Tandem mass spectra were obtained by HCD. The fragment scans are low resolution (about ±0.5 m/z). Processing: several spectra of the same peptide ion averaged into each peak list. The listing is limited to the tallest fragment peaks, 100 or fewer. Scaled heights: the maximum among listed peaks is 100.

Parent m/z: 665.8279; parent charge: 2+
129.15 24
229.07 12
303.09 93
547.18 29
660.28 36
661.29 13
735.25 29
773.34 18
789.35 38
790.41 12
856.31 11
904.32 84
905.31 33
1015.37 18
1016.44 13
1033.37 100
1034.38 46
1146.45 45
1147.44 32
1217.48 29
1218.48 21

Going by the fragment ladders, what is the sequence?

The precursor at m/z 665.8279 with charge 2+ has a neutral mass of 1329.641 Da.

The y series is read from the C-terminus and starts from water plus a proton (19.018):
y2 303.09: +284.07 = tentatively F + H, or H + M(+15.99), or K/Q + R, order unknown
y4 547.18: +244.09 = tentatively D + E, or F + P, or L/I + M, or M(+15.99) + P, order unknown
y5 660.28: +113.10 = L/I
y6 789.35: +129.07 = E
y7 904.32: +114.97 = D
y8 1033.37: +129.05 = E
y9 1146.45: +113.08 = L/I
y10 1217.48: +71.03 = A
MH+ - last y ion: 113.17 = L/I

Partial sequence: LALEDEL<gap 244.09><gap 284.07>. Leu and Ile weigh the same, so both are written L.

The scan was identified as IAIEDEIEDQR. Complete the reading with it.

ED weighs 244.070, for the gap of 244.09.
QR weighs 284.160, for the gap of 284.07.
Whole peptide: calculated 1329.641 Da, measured 1329.641.

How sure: 0.99
Peak identities:
  303.09 y2
  547.18 y4
  660.28 y5
  661.29 y5 isotope
  789.35 y6
  790.41 y6 isotope
  904.32 y7
  905.31 y7 isotope
  1015.37 y8-H2O
  1016.44 y8-H2O isotope
  1033.37 y8
  1034.38 y8 isotope
  1146.45 y9
  1147.44 y9 isotope
  1217.48 y10
  1218.48 y10 isotope